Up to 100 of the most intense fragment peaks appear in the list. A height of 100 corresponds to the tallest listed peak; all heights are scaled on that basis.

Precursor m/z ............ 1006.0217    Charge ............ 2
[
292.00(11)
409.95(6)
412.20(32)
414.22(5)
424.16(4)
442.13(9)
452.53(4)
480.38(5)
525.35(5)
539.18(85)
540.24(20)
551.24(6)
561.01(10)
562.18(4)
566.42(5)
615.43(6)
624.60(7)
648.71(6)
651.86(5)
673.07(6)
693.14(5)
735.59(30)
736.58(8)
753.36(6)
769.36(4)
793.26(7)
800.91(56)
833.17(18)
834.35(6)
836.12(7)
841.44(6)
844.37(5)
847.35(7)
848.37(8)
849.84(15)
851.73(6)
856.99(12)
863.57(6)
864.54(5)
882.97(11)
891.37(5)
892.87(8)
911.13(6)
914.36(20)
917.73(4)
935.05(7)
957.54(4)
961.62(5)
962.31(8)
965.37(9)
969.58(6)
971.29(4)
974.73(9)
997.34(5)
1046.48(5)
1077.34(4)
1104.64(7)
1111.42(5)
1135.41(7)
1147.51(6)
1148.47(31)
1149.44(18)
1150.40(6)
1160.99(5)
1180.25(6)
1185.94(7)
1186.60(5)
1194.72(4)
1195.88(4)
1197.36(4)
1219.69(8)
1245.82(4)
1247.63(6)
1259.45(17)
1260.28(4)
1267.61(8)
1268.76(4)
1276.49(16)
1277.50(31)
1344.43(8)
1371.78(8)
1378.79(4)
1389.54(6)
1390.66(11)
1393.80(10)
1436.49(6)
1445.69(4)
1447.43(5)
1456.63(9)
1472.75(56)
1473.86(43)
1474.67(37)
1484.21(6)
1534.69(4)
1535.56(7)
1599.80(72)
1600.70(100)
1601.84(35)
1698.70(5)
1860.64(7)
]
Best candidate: AIGAVPLIQGEYM(+15.99)IPC(+57.02)EK(+6.02)
Confidence in the match: very high
Mods: oxidation on M13, carbamidomethylation on C16 and a heavy SILAC label on K18 | Elemental formula: C83[13C]6H145N21O27S2 | Calculated monoisotopic mass: 2010.0262 Da | Precursor mass error: +1.3 ppm | Cleavages seen: 9 of 17 | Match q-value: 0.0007 | Neutral mass: 2010.029 Da | Residues the ladder does not order: A1-I2, G3-A4, P6-L7, G10-E11, Y12-I14, C16-K18
Peak assignments:
412.20  b5
424.16  y3-H2O
442.13  y3
539.18  y4
540.24  y4 13C
735.59  b8
736.58  b8 13C
849.84  y14^2
863.57  b9
914.36  y16^2
962.31  y7
1148.47  y9
1149.44  y9 13C
1194.72  b12-H2O
1259.45  y10-NH3
1260.28  y10-NH3 13C
1276.49  y10
1389.54  y11
1472.75  b14
1473.86  b14 13C
1599.80  y13

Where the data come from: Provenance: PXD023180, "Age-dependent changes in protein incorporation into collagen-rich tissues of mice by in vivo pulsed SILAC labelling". Sample species: Mus musculus. Sample conditions: treatment: pulsed SILAC heavy lysine diet. Proteolysis was carried out with trypsin. How were the ions fragmented? By CID. Fragment m/z values are accurate only to about 0.5.